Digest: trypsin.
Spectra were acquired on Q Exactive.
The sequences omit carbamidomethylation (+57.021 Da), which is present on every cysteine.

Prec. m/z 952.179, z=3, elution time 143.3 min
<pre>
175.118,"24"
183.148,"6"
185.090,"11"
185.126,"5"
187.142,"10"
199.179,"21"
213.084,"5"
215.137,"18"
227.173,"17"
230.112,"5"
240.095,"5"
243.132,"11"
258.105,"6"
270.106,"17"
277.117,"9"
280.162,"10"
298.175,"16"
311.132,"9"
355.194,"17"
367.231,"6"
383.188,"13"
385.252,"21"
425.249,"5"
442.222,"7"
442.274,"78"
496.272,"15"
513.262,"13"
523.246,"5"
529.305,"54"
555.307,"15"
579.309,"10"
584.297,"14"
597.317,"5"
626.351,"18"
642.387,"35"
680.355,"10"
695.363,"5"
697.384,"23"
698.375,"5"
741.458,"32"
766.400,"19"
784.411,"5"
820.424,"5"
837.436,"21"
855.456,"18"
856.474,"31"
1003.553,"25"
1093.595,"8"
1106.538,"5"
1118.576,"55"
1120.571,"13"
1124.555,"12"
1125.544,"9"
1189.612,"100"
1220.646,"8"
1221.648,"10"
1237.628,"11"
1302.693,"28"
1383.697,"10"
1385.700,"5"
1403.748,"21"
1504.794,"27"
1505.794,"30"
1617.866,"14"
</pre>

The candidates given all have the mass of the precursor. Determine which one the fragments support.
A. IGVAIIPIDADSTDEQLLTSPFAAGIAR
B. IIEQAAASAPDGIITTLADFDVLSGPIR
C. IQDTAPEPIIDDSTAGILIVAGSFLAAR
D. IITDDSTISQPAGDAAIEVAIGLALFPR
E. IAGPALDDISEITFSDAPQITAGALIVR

Select B (IIEQAAASAPDGIITTLADFDVLSGPIR). Matched b and y ions: 1 for A, 22 for B, 1 for C, 2 for D and 2 for E.

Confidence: near certain, 99%
Ions assigned: 1189.612 is y11+ | 442.274 is y4+ | 1118.576 is y10+ | 529.305 is y5+ | 642.387 is y6+ | 741.458 is y7+ | 856.474 is y8+ | 1505.794 is y14+ isotope | 1302.693 is y12+ | 1504.794 is y14+ | 1003.553 is y9+ | 175.118 is y1+ | 697.384 is b7+ | 1403.748 is y13+ | 199.179 is a2+ | 837.436 is b9-H2O+ | 385.252 is y3+ | 766.400 is b8-H2O+ | 215.137 is internal IT | 626.351 is b6+ | 855.456 is b9+ | 227.173 is b2+ | 270.106 is internal PDG | 355.194 is internal LSGP | 555.307 is b5+ | 496.272 is internal PDGII | 1617.866 is y15+ | 383.188 is internal PDGI | 1124.555 is b12+ | 185.090 is internal PD-CO | 1237.628 is b13+ | 243.132 is internal IE | 187.142 is internal IT-CO | 680.355 is b7-NH3+ | 258.105 is internal EQ | 784.411 is b8+ | 425.249 is y4-NH3+ | 213.084 is internal PD | 1106.538 is b12-H2O+ | 597.317 is internal PDGIIT | 240.095 is internal EQ-H2O | 185.126 is internal LA | 230.112 is internal AAS